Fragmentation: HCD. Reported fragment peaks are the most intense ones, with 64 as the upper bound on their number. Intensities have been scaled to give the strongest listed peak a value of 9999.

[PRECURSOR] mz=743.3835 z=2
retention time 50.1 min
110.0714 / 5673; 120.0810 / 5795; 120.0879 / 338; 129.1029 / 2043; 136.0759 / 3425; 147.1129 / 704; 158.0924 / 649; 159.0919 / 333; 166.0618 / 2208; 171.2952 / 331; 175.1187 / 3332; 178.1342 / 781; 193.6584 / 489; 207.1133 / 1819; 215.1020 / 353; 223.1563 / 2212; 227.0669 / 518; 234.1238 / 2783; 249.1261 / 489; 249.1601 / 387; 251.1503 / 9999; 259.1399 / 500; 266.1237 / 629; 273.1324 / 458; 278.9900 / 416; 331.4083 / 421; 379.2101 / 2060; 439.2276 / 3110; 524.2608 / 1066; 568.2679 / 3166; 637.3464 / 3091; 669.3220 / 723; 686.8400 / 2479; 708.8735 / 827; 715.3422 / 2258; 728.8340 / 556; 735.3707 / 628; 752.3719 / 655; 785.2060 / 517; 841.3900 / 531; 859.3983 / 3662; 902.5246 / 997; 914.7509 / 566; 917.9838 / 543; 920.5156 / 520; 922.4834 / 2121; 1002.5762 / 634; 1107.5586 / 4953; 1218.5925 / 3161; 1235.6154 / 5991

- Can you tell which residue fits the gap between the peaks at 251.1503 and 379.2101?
  The distance between the peaks is 128.0598, which fits the residue mass of glutamine (Q), 128.0586.

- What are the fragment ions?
  imm H 110.0714 | imm Y 136.0759 | y1-NH3 158.0924 | imm W 159.0919 | y1 175.1187 | a2 223.1563 | b2 251.1503 | int. HQ 266.1237 | b3 379.2101 | y3 524.2608 | y4 637.3464 | y11++ 686.8400 | y5 752.3719 | y7 922.4834 | y9 1107.5586 | y10-NH3 1218.5925 | y10 1235.6154

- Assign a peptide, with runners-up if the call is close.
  {"LHQGQGLDIYWR": "confident"}

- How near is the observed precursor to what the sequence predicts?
  Theory gives m/z 743.3835; the error is then 0.0 ppm.

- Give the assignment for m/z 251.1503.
  m/z 251.1503 is b2: the first 2 residues (LH), charge 1+.